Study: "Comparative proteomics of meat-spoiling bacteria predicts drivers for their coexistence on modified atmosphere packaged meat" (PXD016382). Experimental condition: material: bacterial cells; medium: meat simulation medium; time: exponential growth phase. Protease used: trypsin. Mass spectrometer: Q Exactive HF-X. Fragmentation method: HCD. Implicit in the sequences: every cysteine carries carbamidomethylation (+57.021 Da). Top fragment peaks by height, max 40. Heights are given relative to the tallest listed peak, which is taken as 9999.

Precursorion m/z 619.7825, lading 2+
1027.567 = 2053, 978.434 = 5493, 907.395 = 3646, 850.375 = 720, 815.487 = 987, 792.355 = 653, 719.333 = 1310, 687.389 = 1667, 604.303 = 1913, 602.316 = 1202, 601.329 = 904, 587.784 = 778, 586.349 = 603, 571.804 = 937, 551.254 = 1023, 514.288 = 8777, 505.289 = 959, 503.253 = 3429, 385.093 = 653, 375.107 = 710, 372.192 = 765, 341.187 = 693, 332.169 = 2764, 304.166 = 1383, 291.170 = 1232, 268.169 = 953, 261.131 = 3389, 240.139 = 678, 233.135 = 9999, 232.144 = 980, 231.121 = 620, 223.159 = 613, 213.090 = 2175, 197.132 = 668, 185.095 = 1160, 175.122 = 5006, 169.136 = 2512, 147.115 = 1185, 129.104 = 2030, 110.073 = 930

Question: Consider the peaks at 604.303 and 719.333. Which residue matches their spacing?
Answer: The separation is 115.030, consistent with aspartate (D) at residue mass 115.027.

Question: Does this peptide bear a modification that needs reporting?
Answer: Affirmative: oxidation on M1.

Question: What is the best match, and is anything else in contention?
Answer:
1. M[Oxidation]IAGMDTPDSGK, probability 99%

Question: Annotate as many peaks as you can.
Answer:
129.104: y1-H2O
147.115: y1
185.095: int PD-CO
197.132: b2-CH4SO
213.090: int PD
233.135: a2
261.131: b2
268.169: b3-CH4SO
291.170: y3
332.169: b3
503.253: y5
587.784: precursor-CH4SO++
604.303: y6
719.333: y7
850.375: y8
907.395: y9
978.434: y10

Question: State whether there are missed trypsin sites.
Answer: Count: 0.

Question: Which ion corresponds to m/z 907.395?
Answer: m/z 907.395 corresponds to y9, i.e. the last 9 residues (GMDTPDSGK), charge 1+.